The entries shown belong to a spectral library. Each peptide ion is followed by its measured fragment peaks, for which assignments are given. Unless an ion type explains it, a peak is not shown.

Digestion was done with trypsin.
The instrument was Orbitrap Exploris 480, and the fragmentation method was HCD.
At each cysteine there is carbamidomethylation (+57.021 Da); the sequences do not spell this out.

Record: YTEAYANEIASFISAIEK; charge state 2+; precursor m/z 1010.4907
BEGIN PEAKS
136.0754; 64 immonium Y
147.1124; 9 y1
201.0871; 10 internal EA
207.1126; 7 internal AY-CO
231.0977; 9 internal TE
235.1060; 11 internal AY
237.1228; 24 a2
247.1071; 33 b2-H2O
258.1437; 13 y2-H2O
265.1172; 36 b2
276.1547; 22 y2
302.1332; 32 internal TEA
306.1459; 6 internal AYA
346.1374; 6 internal EAY-H2O
364.1494; 11 internal EAY
376.1488; 42 b3-H2O
389.2386; 21 y3
394.1590; 33 b3
437.2016; 13 a4
447.1842; 20 b4-H2O
460.2787; 17 y4
465.1967; 62 b4
478.1895; 7 internal YANE
547.3077; 51 y5
600.2654; 19 a5
610.2505; 14 b5-H2O
628.2605; 13 b5
660.3923; 27 y6
671.3038; 7 a6
699.3010; 10 b6
796.3125; 7 b7-NH3
807.4598; 21 y7
894.4927; 48 y8
924.3744; 6 b8-H2O
925.3576; 13 b8-NH3
942.3817; 16 b8
965.5287; 100 y9
1055.4742; 7 b9
1078.6149; 59 y10
1207.6536; 36 y11
1304.6760; 7 y12-NH3
1321.6981; 76 y12
1375.7122; 9 y13-NH3
1392.7369; 88 y13
1555.8005; 47 y14
1626.8387; 18 y15
END PEAKS
Probability correct: 90%

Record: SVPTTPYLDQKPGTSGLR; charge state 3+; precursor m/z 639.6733
BEGIN PEAKS
101.0708; 12 immonium Q
136.0754; 9 immonium Y
159.1125; 100 a2
175.1187; 12 y1
187.1075; 26 b2
282.1442; 37 internal PTT-H2O
300.1554; 14 internal PTT
344.1941; 10 y7++
472.2675; 8 y9++
489.2312; 9 internal PYLD
577.6393; 24 y16+++
586.3214; 11 y11++
667.8538; 7 y12++
687.3772; 79 y7
716.3824; 87 y13++
745.3879; 11 internal PYLDQK
758.4003; 7 y14-NH3++
766.9055; 36 y14++
815.4699; 10 y8
817.4296; 22 y15++
865.9563; 54 y16++
943.5242; 19 y9
1058.5546; 10 y10
1431.7643; 7 y13
END PEAKS
Probability correct: 99%